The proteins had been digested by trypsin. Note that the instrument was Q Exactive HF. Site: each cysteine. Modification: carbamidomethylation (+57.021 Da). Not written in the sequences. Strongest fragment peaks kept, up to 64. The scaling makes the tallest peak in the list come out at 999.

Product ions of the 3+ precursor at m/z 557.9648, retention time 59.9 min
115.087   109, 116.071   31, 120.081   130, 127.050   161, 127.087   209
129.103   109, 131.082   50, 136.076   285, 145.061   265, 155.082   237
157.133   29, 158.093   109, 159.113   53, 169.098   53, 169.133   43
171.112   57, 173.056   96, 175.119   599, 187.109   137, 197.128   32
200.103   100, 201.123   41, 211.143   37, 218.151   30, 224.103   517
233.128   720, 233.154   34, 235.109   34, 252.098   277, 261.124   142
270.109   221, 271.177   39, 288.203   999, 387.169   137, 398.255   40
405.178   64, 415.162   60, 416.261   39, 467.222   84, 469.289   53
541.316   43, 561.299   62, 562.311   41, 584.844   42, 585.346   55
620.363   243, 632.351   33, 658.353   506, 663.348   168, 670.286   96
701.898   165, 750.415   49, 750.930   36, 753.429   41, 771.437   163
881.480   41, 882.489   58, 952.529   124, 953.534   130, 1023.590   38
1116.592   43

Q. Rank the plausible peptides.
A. DGPYAQLRLPSGEIR (confidence 99%)

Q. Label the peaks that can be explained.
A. 127.087: GP-28 internal, 136.076: imm. Y, 145.061: a2, 155.082: GP internal, 158.093: y1-17, 173.056: b2, 175.119: y1, 200.103: AQ internal, 211.143: LP internal, 233.128: PY-28 internal, 235.109: YA internal, 252.098: b3-18, 261.124: PY internal, 270.109: b3, 271.177: y2-17, 288.203: y2, 398.255: QLR internal, 415.162: b4-18, 469.289: AQLR internal, 561.299: y5, 584.844: y10^2, 585.346: y10^2 isotope, 620.363: y11^2, 658.353: y6, 701.898: y12^2, 750.415: y13^2, 753.429: y7-18, 771.437: y7, 1023.590: y9-17

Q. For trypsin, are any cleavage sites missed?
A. 1 missed, following R8.

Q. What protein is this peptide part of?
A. Large ribosomal subunit protein uL2 (rplB, A0A147F533, Microbacterium testaceum), residues 169 to 183 (other genes whose proteins hold it: 1).

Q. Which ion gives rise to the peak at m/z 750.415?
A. You are looking at y13^2 at m/z 750.415, which corresponds to the last 13 residues (PYAQLRLPSGEIR), charge 2+.